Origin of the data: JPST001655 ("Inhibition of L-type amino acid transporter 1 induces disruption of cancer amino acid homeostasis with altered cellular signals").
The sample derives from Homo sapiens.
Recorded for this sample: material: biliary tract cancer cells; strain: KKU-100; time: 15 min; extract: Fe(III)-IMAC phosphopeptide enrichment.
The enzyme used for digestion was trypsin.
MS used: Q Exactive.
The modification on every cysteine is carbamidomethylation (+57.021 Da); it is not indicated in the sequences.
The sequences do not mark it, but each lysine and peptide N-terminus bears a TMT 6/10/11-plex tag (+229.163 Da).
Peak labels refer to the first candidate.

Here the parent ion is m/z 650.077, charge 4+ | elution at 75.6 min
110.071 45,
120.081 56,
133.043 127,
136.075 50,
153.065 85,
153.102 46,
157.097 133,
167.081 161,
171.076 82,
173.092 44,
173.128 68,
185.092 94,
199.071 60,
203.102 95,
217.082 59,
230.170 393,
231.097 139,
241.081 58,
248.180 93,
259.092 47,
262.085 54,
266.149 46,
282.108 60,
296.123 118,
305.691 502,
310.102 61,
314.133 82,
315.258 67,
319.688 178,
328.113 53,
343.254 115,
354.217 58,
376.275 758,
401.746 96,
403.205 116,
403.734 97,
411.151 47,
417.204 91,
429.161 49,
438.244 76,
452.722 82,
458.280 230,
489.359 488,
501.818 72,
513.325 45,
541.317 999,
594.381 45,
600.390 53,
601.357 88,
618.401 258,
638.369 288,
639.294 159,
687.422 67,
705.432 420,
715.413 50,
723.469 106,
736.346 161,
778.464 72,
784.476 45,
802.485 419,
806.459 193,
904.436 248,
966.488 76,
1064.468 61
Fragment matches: 376.275 (y1 +K) | 489.359 (y2 +I) | 618.401 (y3 +E) | 705.432 (y4 +S) | 802.485 (y5 +P) | 401.746 (y5++) | 343.254 (b1 +I) | 458.280 (b2 +D) | 639.294 (b3 +T(ph)) | 736.346 (b4 +P) | 904.436 (b6 +PA) | 1064.468 (b7 +C) | 600.390 (y3-H2O) | 687.422 (y4-H2O) | 784.476 (y5-H2O) | 541.317 (b3-H3PO4) | 638.369 (b4-H3PO4) | 806.459 (b6-H3PO4) | 966.488 (b7-H3PO4) | 315.258 (a1) | 157.097 (PS-CO internal) | 167.081 (PS-H2O internal) | 173.092 (AT internal) | 185.092 (PS internal) | 199.071 (ES-H2O internal) | 203.102 (TE-CO internal) | 217.082 (ES internal) | 231.097 (TE internal) | 241.081 (EE-H2O internal) | 259.092 (EE internal) | 262.085 (CT internal) | 266.149 (PPA internal) | 296.123 (PSE-H2O internal) | 314.133 (PSE internal) | 133.043 (imm C(cam)) | 230.170 (tag ion)
Match: IDT(ph)PPACTEESIATPSEIK, probability 99%
Formula: C103[13C]8H184N23[15N]2O41PS
Explained intensity: 74%
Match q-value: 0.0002
From protein: Pre-mRNA cleavage complex 2 protein Pcf11 (PCF11, O94913)
Neutral mass: 2596.279 Da
Residues whose order the peaks leave open: P5-A6, T8-T14